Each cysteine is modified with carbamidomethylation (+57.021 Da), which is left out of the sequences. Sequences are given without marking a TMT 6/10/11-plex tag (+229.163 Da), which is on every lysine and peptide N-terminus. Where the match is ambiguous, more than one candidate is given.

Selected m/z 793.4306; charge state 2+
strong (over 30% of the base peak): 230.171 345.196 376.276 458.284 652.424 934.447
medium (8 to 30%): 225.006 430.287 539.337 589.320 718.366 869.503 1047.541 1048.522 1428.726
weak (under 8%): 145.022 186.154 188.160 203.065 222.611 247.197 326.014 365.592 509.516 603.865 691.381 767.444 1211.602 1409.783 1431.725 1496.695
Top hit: DLMETDLYK (confidence 0.99)
Modified residues: only the fixed ones
Formula: C65[13C]8H118N12[15N]2O22S
Monoisotopic mass: 1584.8475 Da
Bond coverage: 8 of 8
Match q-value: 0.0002
Labelled peaks: 230.17 -> tag ion | 345.20 -> b1 | 376.28 -> y1 | 430.29 -> a2 | 458.28 -> b2 | 539.34 -> y2 | 589.32 -> b3 | 652.42 -> y3 | 718.37 -> b4 | 767.44 -> y4 | 934.45 -> b6 | 1047.54 -> b7

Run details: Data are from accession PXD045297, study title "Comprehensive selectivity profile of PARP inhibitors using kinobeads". This one is from Homo sapiens. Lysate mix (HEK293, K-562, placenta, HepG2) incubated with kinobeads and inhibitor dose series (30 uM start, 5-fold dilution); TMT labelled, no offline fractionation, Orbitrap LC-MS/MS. Conditions of this sample: material: lysate mix of HEK293, K-562, HepG2 cells and placenta; method: kinobeads pull-down, TMT labelled. Protease: trypsin.